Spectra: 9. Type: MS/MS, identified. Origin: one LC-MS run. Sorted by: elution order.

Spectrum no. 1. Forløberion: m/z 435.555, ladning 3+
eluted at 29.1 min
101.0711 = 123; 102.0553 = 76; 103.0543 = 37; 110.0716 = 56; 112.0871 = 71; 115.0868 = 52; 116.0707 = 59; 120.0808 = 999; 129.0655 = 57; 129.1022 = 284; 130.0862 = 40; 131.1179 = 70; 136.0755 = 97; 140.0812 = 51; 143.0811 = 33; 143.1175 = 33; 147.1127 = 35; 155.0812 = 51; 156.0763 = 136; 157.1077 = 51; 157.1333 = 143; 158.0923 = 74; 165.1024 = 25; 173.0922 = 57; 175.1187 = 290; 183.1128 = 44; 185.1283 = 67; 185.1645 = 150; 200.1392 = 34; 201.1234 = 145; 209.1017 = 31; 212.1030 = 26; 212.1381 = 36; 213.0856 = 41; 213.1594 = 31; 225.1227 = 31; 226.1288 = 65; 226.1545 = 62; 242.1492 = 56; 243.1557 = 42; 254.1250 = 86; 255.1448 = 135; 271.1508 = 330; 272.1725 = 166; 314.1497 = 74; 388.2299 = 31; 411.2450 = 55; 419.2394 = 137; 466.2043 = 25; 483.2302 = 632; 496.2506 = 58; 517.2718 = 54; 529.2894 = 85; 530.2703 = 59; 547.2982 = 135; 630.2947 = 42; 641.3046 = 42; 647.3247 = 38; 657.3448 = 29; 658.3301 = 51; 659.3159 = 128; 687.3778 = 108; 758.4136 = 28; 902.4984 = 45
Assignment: RNPDFQQFPR - 0.99
Formula: C58H85N19O16
Bonds covered: 7 of 9
Marked peaks:
F immonium: 120.0808
b4: 483.2302
b2: 271.1508
y1: 175.1187
y2: 272.1725
y3: 419.2394
y4: 547.2982
y2-NH3: 255.1448
Q immonium: 101.0711
b2-NH3: 254.1250
y4-H2O: 529.2894
y1-NH3: 158.0923
R-NH3 immonium: 112.0871
y4-NH3: 530.2703
y1-H2O: 157.1077
y5-NH3: 658.3301
a2: 243.1557
b5: 630.2947
int(PD): 213.0856
int(NP): 212.1030
b4-NH3: 466.2043
Likely also present: LAGIEVNR [z=2] - b2 185.1283, b3 242.1492, y3 388.2299, y4 517.2718, y6 687.3778, y7 758.4136

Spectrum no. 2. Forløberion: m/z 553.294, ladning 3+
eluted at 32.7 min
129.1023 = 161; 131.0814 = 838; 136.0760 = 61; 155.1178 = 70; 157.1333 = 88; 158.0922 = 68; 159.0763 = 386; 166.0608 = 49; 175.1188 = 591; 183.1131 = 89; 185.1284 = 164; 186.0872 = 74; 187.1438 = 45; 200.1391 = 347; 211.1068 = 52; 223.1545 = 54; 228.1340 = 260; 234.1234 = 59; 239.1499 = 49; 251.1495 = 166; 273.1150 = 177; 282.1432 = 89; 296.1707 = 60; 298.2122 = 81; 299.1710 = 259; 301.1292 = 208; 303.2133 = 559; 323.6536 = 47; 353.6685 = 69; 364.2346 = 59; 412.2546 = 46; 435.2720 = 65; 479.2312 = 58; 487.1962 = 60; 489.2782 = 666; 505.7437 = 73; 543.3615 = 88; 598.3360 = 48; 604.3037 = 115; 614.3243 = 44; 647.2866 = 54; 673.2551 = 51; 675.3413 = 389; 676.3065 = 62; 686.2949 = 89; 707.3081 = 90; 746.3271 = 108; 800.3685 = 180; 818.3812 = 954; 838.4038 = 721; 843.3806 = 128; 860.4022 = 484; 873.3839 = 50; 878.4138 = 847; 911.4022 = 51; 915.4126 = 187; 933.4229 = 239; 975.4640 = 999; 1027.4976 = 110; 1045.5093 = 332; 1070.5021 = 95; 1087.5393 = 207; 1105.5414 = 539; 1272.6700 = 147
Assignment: SANIALIHYADGEKR - 0.99
Formula: C72H116N22O23
Bonds covered: 9 of 14
Marked peaks:
y8: 975.4640
a2: 131.0814
y7: 838.4038
y4: 489.2782
y1: 175.1188
y2: 303.2133
y6: 675.3413
b2: 159.0763
int(NI-CO): 200.1391
int(NI): 228.1340
int(ANI): 299.1710
int(HY): 301.1292
int(IH): 251.1495
int(IA): 185.1284
y11: 1272.6700
y5: 604.3037
int(IA-CO): 157.1333
int(IAL): 298.2122
int(AN): 186.0872
y1-NH3: 158.0922
int(ALIH): 435.2720
Y immonium: 136.0760
int(HYAD): 487.1962
int(LIH): 364.2346
y8-H2O^2: 479.2312
int(IH-CO): 223.1545
int(NIAL): 412.2546

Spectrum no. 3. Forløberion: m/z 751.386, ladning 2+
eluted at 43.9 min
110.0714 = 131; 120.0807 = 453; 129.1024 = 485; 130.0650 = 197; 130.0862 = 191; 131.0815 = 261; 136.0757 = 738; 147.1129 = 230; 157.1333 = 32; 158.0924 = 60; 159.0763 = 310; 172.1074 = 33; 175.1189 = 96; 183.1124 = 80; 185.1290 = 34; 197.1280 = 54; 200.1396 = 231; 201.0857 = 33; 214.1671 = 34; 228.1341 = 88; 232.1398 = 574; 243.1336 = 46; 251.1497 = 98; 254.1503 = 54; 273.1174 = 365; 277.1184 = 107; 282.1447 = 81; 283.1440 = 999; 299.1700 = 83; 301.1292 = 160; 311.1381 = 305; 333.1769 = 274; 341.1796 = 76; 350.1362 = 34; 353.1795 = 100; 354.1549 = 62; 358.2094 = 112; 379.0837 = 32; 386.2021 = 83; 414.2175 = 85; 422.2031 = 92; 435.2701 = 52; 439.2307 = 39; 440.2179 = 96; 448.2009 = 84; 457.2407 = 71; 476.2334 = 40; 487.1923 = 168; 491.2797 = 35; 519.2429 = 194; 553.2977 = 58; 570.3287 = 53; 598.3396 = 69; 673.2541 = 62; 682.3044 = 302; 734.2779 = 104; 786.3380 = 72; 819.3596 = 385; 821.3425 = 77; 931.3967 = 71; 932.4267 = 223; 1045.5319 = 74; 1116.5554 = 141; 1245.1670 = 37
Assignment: SANIALIHYADGEK - 0.99
Formula: C66H104N18O22
Bonds covered: 11 of 13
Marked peaks:
Y immonium: 136.0757
y1-H2O: 129.1024
y7: 819.3596
b3: 273.1174
b2: 159.0763
y6: 682.3044
y3: 333.1769
a2: 131.0815
int(NI-CO): 200.1396
y1: 147.1129
y5: 519.2429
y1-NH3: 130.0862
int(HYAD): 487.1923
int(HY): 301.1292
y10: 1116.5554
H immonium: 110.0714
a4: 358.2094
int(IH): 251.1497
b5-NH3: 440.2179
int(NI): 228.1341
y4: 448.2009
int(ANI): 299.1700
b4: 386.2021
y9: 1045.5319
b5: 457.2407
b6-NH3: 553.2977
b6: 570.3287
int(ALIH): 435.2701
b5-H2O: 439.2307
int(IA): 185.1290
int(YAD): 350.1362
int(IA-CO): 157.1333

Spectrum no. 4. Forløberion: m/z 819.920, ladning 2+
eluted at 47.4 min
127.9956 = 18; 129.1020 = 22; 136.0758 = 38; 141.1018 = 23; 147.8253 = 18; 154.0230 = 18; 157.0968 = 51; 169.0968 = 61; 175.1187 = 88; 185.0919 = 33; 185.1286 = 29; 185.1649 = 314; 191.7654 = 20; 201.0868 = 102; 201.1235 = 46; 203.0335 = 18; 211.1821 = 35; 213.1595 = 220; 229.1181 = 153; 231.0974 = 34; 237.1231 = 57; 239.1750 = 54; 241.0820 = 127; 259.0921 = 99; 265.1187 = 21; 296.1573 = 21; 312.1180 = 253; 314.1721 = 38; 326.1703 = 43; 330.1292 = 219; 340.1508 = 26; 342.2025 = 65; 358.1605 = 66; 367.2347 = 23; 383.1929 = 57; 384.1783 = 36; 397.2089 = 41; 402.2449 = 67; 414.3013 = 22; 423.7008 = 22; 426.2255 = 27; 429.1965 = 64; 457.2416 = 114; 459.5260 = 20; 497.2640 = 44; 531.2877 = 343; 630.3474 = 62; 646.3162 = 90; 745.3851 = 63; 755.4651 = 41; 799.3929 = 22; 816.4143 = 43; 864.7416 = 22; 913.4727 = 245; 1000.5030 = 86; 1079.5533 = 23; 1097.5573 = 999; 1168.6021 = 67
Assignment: LVEEAPSPAVDENLR - 0.99
Formula: C70H115N19O26
Bonds covered: 12 of 14
Marked peaks:
y10: 1097.5573
y4: 531.2877
a2: 185.1649
int(EEA-H2O): 312.1180
y8: 913.4727
b2: 213.1595
int(EEA): 330.1292
int(VE): 229.1181
int(EE-H2O): 241.0820
y8^2: 457.2416
int(EA): 201.0868
int(EE): 259.0921
y5: 646.3162
y1: 175.1187
y9: 1000.5030
y3: 402.2449
y11: 1168.6021
int(VEE): 358.1605
b3: 342.2025
int(VEEA): 429.1965
y6: 745.3851
int(AP): 169.0968
int(PAVD): 383.1929
int(PS-CO): 157.0968
int(VE-CO): 201.1235
y7: 816.4143
int(EE-CO): 231.0974
int(PS): 185.0919
int(VEE-H2O): 340.1508
y10-H2O: 1079.5533
int(AP-CO): 141.1018
y7-NH3: 799.3929

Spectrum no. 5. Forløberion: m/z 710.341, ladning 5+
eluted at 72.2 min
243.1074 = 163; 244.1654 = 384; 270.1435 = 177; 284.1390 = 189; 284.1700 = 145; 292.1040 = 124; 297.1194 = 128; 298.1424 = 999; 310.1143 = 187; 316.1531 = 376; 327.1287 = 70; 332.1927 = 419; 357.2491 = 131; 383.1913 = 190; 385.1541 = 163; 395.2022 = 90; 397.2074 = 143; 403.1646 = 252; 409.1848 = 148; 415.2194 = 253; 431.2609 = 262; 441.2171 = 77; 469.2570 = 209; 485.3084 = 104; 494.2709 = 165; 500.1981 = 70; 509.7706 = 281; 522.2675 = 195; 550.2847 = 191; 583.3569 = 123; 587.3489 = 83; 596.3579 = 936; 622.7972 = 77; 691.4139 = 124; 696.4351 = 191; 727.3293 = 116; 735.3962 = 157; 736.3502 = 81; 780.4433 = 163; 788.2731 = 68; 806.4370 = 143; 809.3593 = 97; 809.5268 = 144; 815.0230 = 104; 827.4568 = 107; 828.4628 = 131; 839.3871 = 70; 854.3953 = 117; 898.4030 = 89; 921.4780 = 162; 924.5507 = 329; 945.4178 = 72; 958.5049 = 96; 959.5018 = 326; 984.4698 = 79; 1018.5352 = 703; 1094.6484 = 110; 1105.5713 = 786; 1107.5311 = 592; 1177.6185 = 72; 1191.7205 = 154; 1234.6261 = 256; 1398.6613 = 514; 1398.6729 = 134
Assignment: DSLVVLGDHVTTDAGTGCVHTAPGHGEDDFIVGQK - 0.90
Formula: C151H235N43O54S
Bonds covered: 11 of 34
Marked peaks:
b3-H2O: 298.1424
y10: 1107.5311
y13: 1398.6613
y3: 332.1927
b3: 316.1531
y4: 431.2609
b4: 415.2194
int(GDH): 310.1143
int(TAP): 270.1435
y8: 921.4780
int(GDHV): 409.1848
y7: 806.4370
b4-H2O: 397.2074
y6: 691.4139
y16^2: 854.3953
y11^2: 622.7972
Likely also present: GQGAFMNDIQLPK [z=2] - b3 243.1074, y2 244.1654, y3 357.2491, y4 485.3084, y7 827.4568, y8 958.5049, y9 1105.5713

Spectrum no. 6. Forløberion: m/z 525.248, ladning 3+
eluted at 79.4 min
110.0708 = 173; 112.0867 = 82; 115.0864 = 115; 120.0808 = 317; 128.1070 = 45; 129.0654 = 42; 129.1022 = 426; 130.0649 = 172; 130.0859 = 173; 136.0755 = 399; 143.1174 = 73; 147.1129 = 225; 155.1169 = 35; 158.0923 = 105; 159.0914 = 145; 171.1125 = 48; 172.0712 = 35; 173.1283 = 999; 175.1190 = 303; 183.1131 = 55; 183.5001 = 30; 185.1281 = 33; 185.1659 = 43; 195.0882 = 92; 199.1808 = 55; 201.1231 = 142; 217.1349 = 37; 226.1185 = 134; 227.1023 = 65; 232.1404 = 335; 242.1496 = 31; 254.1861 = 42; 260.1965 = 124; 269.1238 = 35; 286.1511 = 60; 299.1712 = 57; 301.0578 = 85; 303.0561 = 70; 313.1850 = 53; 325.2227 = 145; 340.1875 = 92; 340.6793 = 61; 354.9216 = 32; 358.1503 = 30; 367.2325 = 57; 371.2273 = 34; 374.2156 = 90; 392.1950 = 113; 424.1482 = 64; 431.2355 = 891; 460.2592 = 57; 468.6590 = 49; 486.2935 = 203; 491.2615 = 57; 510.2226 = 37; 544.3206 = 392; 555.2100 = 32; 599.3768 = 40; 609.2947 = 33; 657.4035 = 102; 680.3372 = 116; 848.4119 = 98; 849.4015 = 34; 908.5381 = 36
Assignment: ENDTYYMLLGAQR - 0.90
Formula: C68H104N18O23S
Bonds covered: 5 of 12
Marked peaks:
y4: 431.2355
Y immonium: 136.0755
y5: 544.3206
y1: 175.1190
y1-NH3: 158.0923
y6: 657.4035
y3: 374.2156
R-NH3 immonium: 112.0867
y2-NH3: 286.1511
int(LGA): 242.1496

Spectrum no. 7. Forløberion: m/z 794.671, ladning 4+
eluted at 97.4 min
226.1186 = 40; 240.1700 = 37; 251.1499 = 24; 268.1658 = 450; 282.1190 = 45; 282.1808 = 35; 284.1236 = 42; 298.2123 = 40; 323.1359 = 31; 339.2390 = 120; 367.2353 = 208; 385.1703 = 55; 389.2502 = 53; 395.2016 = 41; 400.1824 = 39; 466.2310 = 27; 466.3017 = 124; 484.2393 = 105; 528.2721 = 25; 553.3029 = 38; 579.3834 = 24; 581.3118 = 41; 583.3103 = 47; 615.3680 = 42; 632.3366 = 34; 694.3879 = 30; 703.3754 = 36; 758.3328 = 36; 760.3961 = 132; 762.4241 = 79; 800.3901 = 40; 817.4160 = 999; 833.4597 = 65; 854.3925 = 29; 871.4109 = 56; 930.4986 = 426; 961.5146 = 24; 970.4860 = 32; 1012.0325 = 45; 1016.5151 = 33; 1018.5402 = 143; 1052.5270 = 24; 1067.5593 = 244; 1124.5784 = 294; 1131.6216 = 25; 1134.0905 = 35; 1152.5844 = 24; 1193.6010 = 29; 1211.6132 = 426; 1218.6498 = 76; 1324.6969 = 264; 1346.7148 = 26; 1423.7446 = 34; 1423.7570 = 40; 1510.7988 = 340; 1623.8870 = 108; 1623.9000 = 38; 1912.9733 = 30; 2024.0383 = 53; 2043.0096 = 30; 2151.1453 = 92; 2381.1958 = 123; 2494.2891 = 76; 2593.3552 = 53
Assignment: TDPAVVVIDDKGENVISVLSGHIGGANELTR - 0.99
Formula: C136H227N39O48
Bonds covered: 20 of 30
Marked peaks:
y8: 817.4160
int(PAV): 268.1658
y9: 930.4986
y12: 1211.6132
y15: 1510.7988
y11: 1124.5784
y13: 1324.6969
y10: 1067.5593
int(PAVV): 367.2353
y7: 760.3961
int(PAVVV): 466.3017
y23: 2381.1958
y16: 1623.8870
b5: 484.2393
y21: 2151.1453
y24: 2494.2891
b4: 385.1703
y25: 2593.3552
y3: 389.2502
b6: 583.3103
int(SGH): 282.1190
y20^2: 1012.0325
int(DPA): 284.1236
int(LSGH): 395.2016
y8-NH3: 800.3901
y14: 1423.7570
int(VVV): 298.2123
int(GENV): 400.1824
y6: 703.3754
y5: 632.3366
b12-NH3: 1193.6010
b5-H2O: 466.2310
y26^2: 1346.7148
int(PAVVVI): 579.3834
int(HI): 251.1499

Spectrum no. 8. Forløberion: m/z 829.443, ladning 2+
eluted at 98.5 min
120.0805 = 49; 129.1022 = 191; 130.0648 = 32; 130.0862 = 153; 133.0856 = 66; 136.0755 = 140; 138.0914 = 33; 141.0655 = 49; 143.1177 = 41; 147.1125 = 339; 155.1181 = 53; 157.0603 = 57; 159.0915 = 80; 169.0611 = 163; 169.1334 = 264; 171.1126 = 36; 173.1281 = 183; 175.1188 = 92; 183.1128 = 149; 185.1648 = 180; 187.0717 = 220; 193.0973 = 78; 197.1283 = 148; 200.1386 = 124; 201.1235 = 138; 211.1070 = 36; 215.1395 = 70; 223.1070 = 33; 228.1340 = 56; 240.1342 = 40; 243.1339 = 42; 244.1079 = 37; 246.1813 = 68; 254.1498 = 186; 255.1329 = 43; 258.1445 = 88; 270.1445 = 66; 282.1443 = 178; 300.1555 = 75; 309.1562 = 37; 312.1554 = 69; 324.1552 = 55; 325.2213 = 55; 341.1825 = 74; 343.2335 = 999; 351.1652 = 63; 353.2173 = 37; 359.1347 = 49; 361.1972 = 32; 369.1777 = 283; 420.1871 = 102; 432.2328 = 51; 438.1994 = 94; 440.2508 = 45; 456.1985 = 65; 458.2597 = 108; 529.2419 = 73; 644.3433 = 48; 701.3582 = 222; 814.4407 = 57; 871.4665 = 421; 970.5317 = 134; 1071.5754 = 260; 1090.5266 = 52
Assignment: EGLSSITVGLGWDPVK - 0.99
Formula: C75H120N18O24
Bonds covered: 12 of 15
Marked peaks:
y3: 343.2335
y8: 871.4665
y1: 147.1125
b4-H2O: 369.1777
int(PV-CO): 169.1334
y10: 1071.5754
y6: 701.3582
b2: 187.0717
y1-H2O: 129.1022
int(LS-CO): 173.1281
b3-H2O: 282.1443
b2-H2O: 169.0611
y1-NH3: 130.0862
int(LS-H2O): 183.1128
int(PV): 197.1283
int(LS): 201.1235
y9: 970.5317
y4: 458.2597
int(GLS): 258.1445
W immonium: 159.0915
b3: 300.1555
int(IT): 215.1395
int(DPV): 312.1554
y2: 246.1813
y7: 814.4407
int(GLG): 228.1340
y3-H2O: 325.2213
int(GWD): 359.1347
y5: 644.3433
y4-H2O: 440.2508
int(GL-CO): 143.1177
int(GLS-H2O): 240.1342
int(GW): 244.1079
int(GL): 171.1126

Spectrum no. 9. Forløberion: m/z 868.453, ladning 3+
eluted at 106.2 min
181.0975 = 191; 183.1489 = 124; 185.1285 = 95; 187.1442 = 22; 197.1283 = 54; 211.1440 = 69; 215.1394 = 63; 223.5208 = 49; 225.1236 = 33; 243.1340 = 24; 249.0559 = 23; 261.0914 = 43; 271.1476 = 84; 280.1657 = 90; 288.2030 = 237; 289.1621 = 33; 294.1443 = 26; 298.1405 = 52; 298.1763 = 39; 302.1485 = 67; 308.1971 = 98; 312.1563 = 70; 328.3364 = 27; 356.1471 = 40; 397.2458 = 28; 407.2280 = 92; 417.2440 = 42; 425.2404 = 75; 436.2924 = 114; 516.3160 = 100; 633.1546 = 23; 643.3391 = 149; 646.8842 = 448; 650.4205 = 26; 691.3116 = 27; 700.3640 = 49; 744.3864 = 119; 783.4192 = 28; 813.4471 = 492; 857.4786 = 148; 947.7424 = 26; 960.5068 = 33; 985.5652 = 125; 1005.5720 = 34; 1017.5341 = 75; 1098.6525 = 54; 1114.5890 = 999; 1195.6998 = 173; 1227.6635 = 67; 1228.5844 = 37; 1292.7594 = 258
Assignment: EISLYCVEAAPTVLPGFPAELVER - 0.90
Formula: C119H187N27O36S
Bonds covered: 7 of 23
Marked peaks:
y10: 1114.5890
y7: 813.4471
y4: 516.3160
y7^2: 407.2280
int(PTV-H2O): 280.1657
y9: 1017.5341
b4-H2O: 425.2404
b3-H2O: 312.1563
int(PGF): 302.1485
y11: 1227.6635
a2: 215.1394
int(PAE): 298.1405
int(PTV): 298.1763
y8: 960.5068
b2-H2O: 225.1236
b6-H2O: 691.3116
b2: 243.1340

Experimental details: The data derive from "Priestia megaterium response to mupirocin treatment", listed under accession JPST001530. Origin (species): Priestia megaterium NBRC 15308 = ATCC 14581. Recorded for this sample: strain: NBRC 15308 (ATCC 14581). Cleaved with trypsin. The spectra were recorded on Q Exactive.